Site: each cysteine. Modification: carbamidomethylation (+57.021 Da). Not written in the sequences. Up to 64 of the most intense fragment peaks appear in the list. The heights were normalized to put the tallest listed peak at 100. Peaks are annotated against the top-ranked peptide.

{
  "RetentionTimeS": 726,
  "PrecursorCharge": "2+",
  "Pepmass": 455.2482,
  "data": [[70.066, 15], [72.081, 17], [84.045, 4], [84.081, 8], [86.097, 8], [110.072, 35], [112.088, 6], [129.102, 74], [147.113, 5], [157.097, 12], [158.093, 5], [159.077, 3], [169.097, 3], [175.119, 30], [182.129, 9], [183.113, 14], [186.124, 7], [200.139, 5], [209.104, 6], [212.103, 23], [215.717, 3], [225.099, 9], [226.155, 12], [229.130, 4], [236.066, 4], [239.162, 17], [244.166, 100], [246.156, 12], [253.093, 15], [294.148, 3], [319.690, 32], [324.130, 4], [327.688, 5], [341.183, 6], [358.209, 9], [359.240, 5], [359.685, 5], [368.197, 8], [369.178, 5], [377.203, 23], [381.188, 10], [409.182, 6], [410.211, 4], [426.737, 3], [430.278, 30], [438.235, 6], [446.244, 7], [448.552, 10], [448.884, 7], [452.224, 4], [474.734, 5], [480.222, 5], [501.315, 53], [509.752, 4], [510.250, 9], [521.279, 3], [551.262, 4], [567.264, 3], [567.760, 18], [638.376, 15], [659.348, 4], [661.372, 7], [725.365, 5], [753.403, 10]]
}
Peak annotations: 175.119 y1; 246.156 y2; 359.240 y3; 430.278 y4; 501.315 y5; 638.376 y6; 319.690 y6^2; 753.403 y7; 377.203 y7^2; 426.737 y8^2; 157.097 b2; 409.182 b4; 480.222 b5; 551.262 b6; 368.197 b8^2; 158.093 y1-NH3; 229.130 y2-NH3; 129.102 a2; 381.188 a4; 452.224 a5; 446.244 precursor-H2O^2; 209.104 internal HA; 225.099 internal DH-CO; 253.093 internal DH; 324.130 internal DHA; 72.081 imm V; 86.097 imm L/I; 110.072 imm H; 112.088 imm R-NH3
Proposed peptide: GVDHAALAR
Conf.: 99%
Also possible: -
Precursor error: -1.1 ppm | Source protein: Long-chain-fatty-acid-CoA ligase (FRAAL5272, Q0RF46) | Position in protein: 116-124 | Observed mass: 908.482 Da

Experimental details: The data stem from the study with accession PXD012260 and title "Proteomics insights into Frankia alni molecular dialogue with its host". The material is from Frankia alni ACN14a. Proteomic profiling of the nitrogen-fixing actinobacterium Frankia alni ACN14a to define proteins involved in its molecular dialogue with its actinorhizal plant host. Cleavage enzyme: trypsin. The mass spectrometer was Q Exactive.